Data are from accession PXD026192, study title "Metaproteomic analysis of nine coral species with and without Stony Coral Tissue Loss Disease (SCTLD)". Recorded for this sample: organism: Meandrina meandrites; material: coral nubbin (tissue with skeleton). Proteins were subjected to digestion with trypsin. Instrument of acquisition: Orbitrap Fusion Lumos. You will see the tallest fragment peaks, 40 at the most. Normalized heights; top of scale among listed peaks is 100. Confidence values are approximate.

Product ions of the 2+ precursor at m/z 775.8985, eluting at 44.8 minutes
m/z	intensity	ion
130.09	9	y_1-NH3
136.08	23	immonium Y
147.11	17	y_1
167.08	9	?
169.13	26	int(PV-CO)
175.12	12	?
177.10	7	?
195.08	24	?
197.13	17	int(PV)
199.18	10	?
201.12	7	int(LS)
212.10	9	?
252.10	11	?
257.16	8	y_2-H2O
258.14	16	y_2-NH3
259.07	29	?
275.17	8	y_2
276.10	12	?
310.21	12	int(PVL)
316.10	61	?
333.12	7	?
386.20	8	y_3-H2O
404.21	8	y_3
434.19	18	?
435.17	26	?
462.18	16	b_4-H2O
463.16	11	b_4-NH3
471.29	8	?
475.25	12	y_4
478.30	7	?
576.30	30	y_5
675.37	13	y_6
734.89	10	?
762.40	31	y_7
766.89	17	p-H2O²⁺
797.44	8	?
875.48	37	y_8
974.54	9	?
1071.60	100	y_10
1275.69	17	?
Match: QMGYPVLSVTAEQK
Match confidence: firm, 99%
Modified residues: none; Elemental formula: C68H111N17O22S; Calculated mass: 1549.7810 Da; Precursor error: +0.9 ppm; Matched intensity: 59%; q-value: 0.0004